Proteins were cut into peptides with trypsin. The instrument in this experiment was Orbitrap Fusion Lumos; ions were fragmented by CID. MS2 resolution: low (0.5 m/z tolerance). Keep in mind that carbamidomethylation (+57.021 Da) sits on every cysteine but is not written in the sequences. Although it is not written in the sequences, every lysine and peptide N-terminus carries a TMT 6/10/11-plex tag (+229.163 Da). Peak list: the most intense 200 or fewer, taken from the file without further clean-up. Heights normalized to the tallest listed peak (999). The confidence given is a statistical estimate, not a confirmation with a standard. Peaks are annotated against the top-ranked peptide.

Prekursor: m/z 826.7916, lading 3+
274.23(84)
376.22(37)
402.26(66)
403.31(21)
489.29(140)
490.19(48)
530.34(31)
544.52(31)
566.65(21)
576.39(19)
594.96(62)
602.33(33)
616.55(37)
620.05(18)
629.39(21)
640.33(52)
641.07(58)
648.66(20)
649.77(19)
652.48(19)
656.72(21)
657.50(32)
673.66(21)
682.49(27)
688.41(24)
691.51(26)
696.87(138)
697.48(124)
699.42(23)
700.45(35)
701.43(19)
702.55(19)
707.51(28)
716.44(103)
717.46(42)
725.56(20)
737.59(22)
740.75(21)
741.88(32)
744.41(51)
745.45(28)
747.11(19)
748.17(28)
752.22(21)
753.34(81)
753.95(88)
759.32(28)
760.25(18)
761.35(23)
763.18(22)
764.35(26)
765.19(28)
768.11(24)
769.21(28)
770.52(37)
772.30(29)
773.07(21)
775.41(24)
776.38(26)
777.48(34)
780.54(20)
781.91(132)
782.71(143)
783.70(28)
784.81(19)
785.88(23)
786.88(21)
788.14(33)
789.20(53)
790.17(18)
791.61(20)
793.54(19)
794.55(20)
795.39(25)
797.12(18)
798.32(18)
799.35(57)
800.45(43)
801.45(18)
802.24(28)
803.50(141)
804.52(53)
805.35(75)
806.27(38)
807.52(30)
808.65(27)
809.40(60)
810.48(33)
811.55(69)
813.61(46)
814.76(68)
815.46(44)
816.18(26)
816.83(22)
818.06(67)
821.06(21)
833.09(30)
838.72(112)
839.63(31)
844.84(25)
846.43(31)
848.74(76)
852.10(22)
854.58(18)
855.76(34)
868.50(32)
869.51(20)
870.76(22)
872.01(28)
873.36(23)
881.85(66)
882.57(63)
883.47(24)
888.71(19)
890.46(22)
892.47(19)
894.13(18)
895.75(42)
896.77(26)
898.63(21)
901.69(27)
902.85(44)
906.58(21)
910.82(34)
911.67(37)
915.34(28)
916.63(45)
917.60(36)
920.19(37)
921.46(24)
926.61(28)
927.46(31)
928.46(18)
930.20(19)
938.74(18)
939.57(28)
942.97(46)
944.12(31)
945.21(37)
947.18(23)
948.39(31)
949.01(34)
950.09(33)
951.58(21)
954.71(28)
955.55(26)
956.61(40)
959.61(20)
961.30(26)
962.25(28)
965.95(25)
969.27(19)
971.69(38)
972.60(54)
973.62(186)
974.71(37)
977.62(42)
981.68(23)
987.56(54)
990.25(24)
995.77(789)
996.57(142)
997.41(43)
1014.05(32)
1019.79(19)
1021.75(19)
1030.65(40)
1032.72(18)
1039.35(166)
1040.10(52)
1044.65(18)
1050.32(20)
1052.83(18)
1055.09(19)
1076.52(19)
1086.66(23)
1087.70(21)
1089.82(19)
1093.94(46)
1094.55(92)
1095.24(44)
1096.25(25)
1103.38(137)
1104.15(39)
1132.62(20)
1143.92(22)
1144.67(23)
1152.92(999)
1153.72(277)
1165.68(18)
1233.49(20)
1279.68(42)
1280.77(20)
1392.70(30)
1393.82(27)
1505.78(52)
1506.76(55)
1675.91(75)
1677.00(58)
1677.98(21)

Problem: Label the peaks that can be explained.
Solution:
274.23 y_2
489.29 y_4
602.33 y_5
716.44 y_6
803.50 y_7
916.63 y_8
973.62 y_9
1086.66 y_10
1506.76 y_13
657.50 b_4
972.60 b_7
1132.62 b_8
1279.68 b_9
1392.70 b_10
696.87 b_10^2+
1505.78 b_11
753.34 b_11^2+
781.91 b_12^2+
1675.91 b_13
838.72 b_13^2+
995.77 b_16^2+
1039.35 b_17^2+
1103.38 b_18^2+
1152.92 b_19^2+
1094.55 b_18-H2O^2+ or b_18-NH3^2+
490.19 y_4 iso1
717.46 y_6 iso1
804.52 y_7 iso1
974.71 y_9 iso1
1280.77 b_9 iso1
1393.82 b_10 iso1
1677.00 b_13 iso1

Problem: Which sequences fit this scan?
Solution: SNILDSICFLLGISNLSQVR (secure)

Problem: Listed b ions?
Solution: b4, b7, b8, b9, b10, b11, b12, b13, b16, b17, b18 and b19.

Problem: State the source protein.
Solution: Structural maintenance of chromosomes protein 2 (SMC2, O95347), residues 39 to 58.